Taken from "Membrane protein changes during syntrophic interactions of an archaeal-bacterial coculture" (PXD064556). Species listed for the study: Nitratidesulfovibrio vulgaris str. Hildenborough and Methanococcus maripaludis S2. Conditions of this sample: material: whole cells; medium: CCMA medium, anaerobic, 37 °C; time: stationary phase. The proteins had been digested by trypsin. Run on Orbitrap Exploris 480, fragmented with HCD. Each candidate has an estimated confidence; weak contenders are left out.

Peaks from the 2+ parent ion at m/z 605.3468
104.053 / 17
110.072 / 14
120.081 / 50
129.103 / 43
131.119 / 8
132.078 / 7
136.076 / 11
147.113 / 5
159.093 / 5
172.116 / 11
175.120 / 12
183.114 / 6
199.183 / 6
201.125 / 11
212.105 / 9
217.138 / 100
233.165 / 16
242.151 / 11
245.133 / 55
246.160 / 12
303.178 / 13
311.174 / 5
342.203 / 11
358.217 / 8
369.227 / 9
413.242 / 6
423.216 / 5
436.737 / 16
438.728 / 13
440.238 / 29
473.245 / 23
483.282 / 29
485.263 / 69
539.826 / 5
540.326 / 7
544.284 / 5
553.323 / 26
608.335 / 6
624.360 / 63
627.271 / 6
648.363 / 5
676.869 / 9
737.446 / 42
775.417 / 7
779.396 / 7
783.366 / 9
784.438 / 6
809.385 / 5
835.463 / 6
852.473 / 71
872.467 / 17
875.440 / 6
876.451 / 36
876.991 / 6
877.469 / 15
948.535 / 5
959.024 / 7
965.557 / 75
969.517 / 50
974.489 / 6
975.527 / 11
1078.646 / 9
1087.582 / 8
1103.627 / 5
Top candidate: MLLDIALHQR [99%]
Mods: none
Molecular formula: C53H92N16O14S
Precursor error: +7.5 ppm
Explained intensity: 53%
Bonds covered: 9 of 9
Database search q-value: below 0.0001
From protein: Transcriptional regulator, rrf2 protein, putative (DVU_0269, Q72FE5)
Residues: 13-22
Measured neutral mass: 1208.679 Da
Fragment ions:
104.053 / 17 (immonium M)
110.072 / 14 (immonium H)
120.081 / 50 (n/a)
129.103 / 43 (n/a)
131.119 / 8 (n/a)
132.078 / 7 (n/a)
136.076 / 11 (n/a)
147.113 / 5 (n/a)
159.093 / 5 (n/a)
172.116 / 11 (n/a)
175.120 / 12 (y_1)
183.114 / 6 (n/a)
199.183 / 6 (n/a)
201.125 / 11 (n/a)
212.105 / 9 (n/a)
217.138 / 100 (a_2)
233.165 / 16 (n/a)
242.151 / 11 (n/a)
245.133 / 55 (b_2)
246.160 / 12 (n/a)
303.178 / 13 (y_2)
311.174 / 5 (n/a)
342.203 / 11 (internal-LLD)
358.217 / 8 (b_3)
369.227 / 9 (y_6^2+)
413.242 / 6 (internal-LDIA)
423.216 / 5 (y_3-NH3)
436.737 / 16 (n/a)
438.728 / 13 (n/a)
440.238 / 29 (y_3)
473.245 / 23 (b_4)
483.282 / 29 (y_8^2+)
485.263 / 69 (n/a)
539.826 / 5 (y_9^2+)
540.326 / 7 (n/a)
544.284 / 5 (n/a)
553.323 / 26 (y_4)
608.335 / 6 (n/a)
624.360 / 63 (y_5)
627.271 / 6 (n/a)
648.363 / 5 (n/a)
676.869 / 9 (n/a)
737.446 / 42 (y_6)
775.417 / 7 (n/a)
779.396 / 7 (n/a)
783.366 / 9 (n/a)
784.438 / 6 (n/a)
809.385 / 5 (n/a)
835.463 / 6 (n/a)
852.473 / 71 (y_7)
872.467 / 17 (n/a)
875.440 / 6 (n/a)
876.451 / 36 (n/a)
876.991 / 6 (n/a)
877.469 / 15 (n/a)
948.535 / 5 (y_8-NH3)
959.024 / 7 (n/a)
965.557 / 75 (y_8)
969.517 / 50 (n/a)
974.489 / 6 (n/a)
975.527 / 11 (n/a)
1078.646 / 9 (y_9)
1087.582 / 8 (n/a)
1103.627 / 5 (n/a)